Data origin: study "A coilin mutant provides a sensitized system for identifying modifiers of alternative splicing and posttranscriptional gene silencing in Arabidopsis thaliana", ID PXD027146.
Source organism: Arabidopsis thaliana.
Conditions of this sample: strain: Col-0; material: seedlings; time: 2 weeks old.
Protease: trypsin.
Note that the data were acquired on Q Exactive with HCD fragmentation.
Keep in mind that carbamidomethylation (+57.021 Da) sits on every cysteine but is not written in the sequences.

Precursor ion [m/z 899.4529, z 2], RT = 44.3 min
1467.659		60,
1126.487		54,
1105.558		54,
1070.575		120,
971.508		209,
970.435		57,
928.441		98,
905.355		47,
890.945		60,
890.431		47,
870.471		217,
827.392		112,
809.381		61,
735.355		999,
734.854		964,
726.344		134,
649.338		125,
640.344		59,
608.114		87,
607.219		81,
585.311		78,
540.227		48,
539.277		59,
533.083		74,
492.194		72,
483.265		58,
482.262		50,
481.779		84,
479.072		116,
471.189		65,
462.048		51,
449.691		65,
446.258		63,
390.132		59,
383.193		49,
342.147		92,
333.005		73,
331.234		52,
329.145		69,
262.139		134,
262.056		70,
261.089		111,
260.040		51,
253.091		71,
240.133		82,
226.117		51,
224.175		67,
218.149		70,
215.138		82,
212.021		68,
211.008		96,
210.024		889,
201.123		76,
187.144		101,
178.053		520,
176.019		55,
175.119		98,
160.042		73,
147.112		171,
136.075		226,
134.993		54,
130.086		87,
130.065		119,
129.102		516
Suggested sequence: (pyro)-QVMEEKVTPNNVDIAK 0.99
PTMs: cyclisation to pyroglutamate on the N-terminus; Elemental formula: C77H128N20O27S; Matched intensity: 24%; Cleavages seen: 9 of 15; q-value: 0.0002; Measured neutral mass: 1796.891 Da; Order taken from the database: Q1-M3, E5-K6, P9-V12
Fragment ions:
1467.659		60 = b13,
1126.487		54 = n/a,
1105.558		54 = n/a,
1070.575		120 = y10,
971.508		209 = y9,
970.435		57 = n/a,
928.441		98 = b8,
905.355		47 = n/a,
890.945		60 = precursor-NH3^2,
890.431		47 = n/a,
870.471		217 = y8,
827.392		112 = b7,
809.381		61 = b7-H2O,
735.355		999 = n/a,
734.854		964 = n/a,
726.344		134 = n/a,
649.338		125 = n/a,
640.344		59 = n/a,
608.114		87 = n/a,
607.219		81 = n/a,
585.311		78 = n/a,
540.227		48 = n/a,
539.277		59 = n/a,
533.083		74 = n/a,
492.194		72 = n/a,
483.265		58 = n/a,
482.262		50 = n/a,
481.779		84 = n/a,
479.072		116 = n/a,
471.189		65 = b4,
462.048		51 = n/a,
449.691		65 = n/a,
446.258		63 = y4,
390.132		59 = n/a,
383.193		49 = n/a,
342.147		92 = b3,
333.005		73 = n/a,
331.234		52 = y3,
329.145		69 = n/a,
262.139		134 = n/a,
262.056		70 = n/a,
261.089		111 = n/a,
260.040		51 = n/a,
253.091		71 = n/a,
240.133		82 = n/a,
226.117		51 = n/a,
224.175		67 = n/a,
218.149		70 = y2,
215.138		82 = n/a,
212.021		68 = n/a,
211.008		96 = n/a,
210.024		889 = n/a,
201.123		76 = y2-NH3,
187.144		101 = n/a,
178.053		520 = n/a,
176.019		55 = n/a,
175.119		98 = n/a,
160.042		73 = n/a,
147.112		171 = y1,
136.075		226 = n/a,
134.993		54 = n/a,
130.086		87 = y1-NH3,
130.065		119 = n/a,
129.102		516 = y1-H2O